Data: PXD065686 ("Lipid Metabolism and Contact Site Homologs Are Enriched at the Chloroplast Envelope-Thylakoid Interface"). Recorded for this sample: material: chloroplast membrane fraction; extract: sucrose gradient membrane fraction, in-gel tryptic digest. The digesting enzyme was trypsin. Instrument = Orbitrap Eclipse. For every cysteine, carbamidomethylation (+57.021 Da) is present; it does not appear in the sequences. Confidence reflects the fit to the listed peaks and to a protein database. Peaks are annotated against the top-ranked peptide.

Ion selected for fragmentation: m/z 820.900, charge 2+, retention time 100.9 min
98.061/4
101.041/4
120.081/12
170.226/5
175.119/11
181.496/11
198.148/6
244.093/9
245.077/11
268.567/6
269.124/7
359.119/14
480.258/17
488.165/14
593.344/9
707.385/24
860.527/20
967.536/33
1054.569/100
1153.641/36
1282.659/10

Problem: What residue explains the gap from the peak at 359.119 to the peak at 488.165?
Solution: Spacing 129.046 -> glutamate (E), residue mass 129.043.

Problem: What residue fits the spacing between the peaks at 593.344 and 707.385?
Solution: Taking the difference yields 114.041, in agreement with asparagine (N), residue mass 114.043.

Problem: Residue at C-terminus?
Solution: Residue: arginine (R).

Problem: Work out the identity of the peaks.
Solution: 120.081 [imm F], 175.119 [y1], 244.093 [b3], 245.077 [DE internal], 359.119 [b4], 480.258 [y4], 488.165 [b5], 593.344 [y5], 707.385 [y6], 967.536 [y8], 1054.569 [y9], 1153.641 [y10]

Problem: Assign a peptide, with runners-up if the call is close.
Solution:
#1 DGADEVSFLNITGFR | secure, 99%